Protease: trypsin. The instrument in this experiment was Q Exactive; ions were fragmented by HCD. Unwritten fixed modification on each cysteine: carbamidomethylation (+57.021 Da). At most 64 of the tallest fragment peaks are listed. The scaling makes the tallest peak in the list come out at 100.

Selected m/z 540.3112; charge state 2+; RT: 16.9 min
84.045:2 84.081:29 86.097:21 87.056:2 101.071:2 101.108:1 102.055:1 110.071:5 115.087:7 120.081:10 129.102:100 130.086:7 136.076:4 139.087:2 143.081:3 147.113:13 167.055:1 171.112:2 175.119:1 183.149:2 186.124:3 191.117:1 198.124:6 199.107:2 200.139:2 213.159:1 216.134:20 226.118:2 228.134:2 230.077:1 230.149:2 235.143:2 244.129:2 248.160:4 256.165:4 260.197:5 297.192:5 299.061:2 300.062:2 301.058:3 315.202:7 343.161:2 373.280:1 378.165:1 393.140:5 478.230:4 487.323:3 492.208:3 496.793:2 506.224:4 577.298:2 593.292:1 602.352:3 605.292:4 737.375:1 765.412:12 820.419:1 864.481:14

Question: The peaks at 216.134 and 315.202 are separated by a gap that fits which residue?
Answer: A residue mass of 99.068, that of valine (V), matches the observed gap of 99.068.

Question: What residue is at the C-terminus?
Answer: The residue is lysine (K).

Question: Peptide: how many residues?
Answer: A total of 9 residues.

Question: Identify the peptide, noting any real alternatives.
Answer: SKVYDNIIK
Confidence: firm

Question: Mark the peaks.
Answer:
imm(K-17): 84.081
imm(L/I): 86.097
imm(N): 87.056
imm(K): 101.108
y1-18: 129.102
y1-17: 130.086
imm(Y): 136.076
y1: 147.113
b2-18: 198.124
b2-17: 199.107
b2: 216.134
y2: 260.197
b3-18: 297.192
b3: 315.202
internal DNI: 343.161
y3: 373.280
internal VYD: 378.165
internal YDN: 393.140
y4: 487.323
internal VYDN: 492.208
y8^2: 496.793
internal YDNI: 506.224
b5: 593.292
y5: 602.352
y6: 765.412
b7: 820.419
y7: 864.481

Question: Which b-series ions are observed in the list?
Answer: b2, b3, b5 and b7.